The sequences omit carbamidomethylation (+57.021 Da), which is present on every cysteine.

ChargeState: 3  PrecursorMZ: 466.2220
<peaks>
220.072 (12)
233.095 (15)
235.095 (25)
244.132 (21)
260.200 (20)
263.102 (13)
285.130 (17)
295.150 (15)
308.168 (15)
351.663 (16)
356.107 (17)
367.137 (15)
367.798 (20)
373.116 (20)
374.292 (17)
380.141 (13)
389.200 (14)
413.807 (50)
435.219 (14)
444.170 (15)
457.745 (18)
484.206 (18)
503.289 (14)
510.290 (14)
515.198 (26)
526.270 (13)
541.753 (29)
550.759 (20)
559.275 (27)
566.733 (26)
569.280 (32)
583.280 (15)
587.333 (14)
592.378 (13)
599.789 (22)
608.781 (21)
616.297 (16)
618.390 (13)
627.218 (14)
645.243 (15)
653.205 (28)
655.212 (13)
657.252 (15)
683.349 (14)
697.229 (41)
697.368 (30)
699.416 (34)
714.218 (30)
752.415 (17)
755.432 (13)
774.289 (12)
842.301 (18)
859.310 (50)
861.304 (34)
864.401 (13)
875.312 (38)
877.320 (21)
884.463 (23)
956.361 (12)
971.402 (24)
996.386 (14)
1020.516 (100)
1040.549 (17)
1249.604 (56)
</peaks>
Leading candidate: FDNHMESYLLK
Estimated confidence: 98%
PTMs: none | Molecular formula: C63H93N15O19S | Calculated mass: 1395.6493 Da | Mass error: -3.7 ppm | Bond coverage: 7 of 10 | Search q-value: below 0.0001 | Source protein: GAF domain-containing protein (SAMN05444388_102503, A0A1M5JFY3) | Species: Flavobacterium johnsoniae
Fragment ions:
y2 +LK	260.20
y6	752.42
y8 +HM	1020.52
y10 +DN	1249.60
b2 +FD	263.10
b5 +NHM	645.24
b6 +E	774.29
b7 +S	861.30
y9-NH3²⁺	559.28
y10-H2O²⁺	616.30
int(DNH)	367.14

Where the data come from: In terms of species, the sample is from Flavobacterium johnsoniae. Proteins were subjected to digestion with trypsin. MS/MS acquired on timsTOF Pro.